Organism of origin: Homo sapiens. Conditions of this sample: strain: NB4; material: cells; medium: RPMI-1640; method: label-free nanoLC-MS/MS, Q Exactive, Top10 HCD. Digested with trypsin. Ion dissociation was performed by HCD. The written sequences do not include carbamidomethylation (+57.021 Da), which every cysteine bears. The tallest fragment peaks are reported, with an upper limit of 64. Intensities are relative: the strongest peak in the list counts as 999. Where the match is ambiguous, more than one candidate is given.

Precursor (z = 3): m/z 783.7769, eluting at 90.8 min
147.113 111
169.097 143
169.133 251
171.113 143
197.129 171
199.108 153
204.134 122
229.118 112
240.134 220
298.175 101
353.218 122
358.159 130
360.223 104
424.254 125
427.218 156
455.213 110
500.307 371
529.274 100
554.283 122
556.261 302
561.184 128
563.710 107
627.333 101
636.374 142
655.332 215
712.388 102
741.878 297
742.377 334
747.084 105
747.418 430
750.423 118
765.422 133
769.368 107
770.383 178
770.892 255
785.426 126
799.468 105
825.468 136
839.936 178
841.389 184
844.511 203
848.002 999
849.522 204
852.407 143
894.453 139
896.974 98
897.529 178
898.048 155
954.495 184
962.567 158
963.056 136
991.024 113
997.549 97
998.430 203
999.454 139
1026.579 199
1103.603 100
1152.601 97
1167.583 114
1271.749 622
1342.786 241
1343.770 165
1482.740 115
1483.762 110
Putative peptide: TPVEEVPAAIAPFQ[Deamidated]GRVLIGVGK 0.99
Modifications: deamidation on Q14; Elemental formula: C108H177N27O31; Calculated monoisotopic mass: 2348.3104 Da; Precursor mass error: -0.6 ppm; Share of listed intensity explained: 43%; Protein: Splicing factor 3B subunit 3 (SF3B3, Q15393); Precursor neutral mass: 2348.309 Da; Order taken from the database: T1-P2, P12-I19, G20-V21
Ion assignments:
| m/z | ion |
|---|---|
| 848.002 | y17++ |
| 1271.749 | y12+ |
| 556.261 | b5+ |
| 1342.786 | y13+ |
| 240.134 | int PAA |
| 655.332 | b6+ |
| 1026.579 | y20++ |
| 897.529 | y18++ |
| 427.218 | b4+ |
| 199.108 | b2+ |
| 171.113 | a2+ |
| 636.374 | y12++ |
| 894.453 | b9+ |
| 358.159 | int VEE |
| 424.254 | int PAAIA |
| 353.218 | int PAAI |
| 204.134 | y2+ |
| 554.283 | int PVEEV |
| 147.113 | y1+ |
| 455.213 | int PVEE |
| 799.468 | y16++ |
| 360.223 | y4+ |
| 627.333 | a6+ |
| 298.175 | b3+ |